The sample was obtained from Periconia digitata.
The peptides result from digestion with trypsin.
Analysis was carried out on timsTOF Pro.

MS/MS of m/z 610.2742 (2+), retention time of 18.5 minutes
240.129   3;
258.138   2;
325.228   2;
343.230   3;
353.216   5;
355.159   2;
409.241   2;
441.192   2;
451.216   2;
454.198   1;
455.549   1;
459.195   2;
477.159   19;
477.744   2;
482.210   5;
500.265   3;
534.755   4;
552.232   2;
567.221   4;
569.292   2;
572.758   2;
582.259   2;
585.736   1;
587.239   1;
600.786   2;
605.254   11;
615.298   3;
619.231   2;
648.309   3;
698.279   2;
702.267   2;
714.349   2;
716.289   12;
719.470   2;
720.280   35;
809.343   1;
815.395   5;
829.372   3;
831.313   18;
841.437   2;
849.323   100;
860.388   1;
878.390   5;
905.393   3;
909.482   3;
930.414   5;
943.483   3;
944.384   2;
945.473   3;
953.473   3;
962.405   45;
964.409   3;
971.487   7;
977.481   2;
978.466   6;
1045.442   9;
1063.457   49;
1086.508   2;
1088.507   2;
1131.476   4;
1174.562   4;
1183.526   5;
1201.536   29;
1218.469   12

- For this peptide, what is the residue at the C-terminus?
  Aspartate (D)

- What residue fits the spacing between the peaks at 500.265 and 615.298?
  Gap 115.033: aspartate (D), residue mass 115.027.

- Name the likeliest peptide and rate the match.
  GVTLEDKPMDD - confident, 99%

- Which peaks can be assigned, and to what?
  240.129 -> b3-H2O, 258.138 -> b3, 353.216 -> b4-H2O, 477.159 -> y4, 500.265 -> b5, 534.755 -> b10-H2O++, 572.758 -> y10-H2O++, 587.239 -> y5-H2O, 605.254 -> y5, 615.298 -> b6, 702.267 -> y6-H2O, 720.280 -> y6, 831.313 -> y7-H2O, 849.323 -> y7, 943.483 -> a9, 944.384 -> y8-H2O, 953.473 -> b9-H2O, 962.405 -> y8, 971.487 -> b9, 1045.442 -> y9-H2O, 1063.457 -> y9, 1086.508 -> b10

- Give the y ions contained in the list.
  y4, y5, y6, y7, y8 and y9.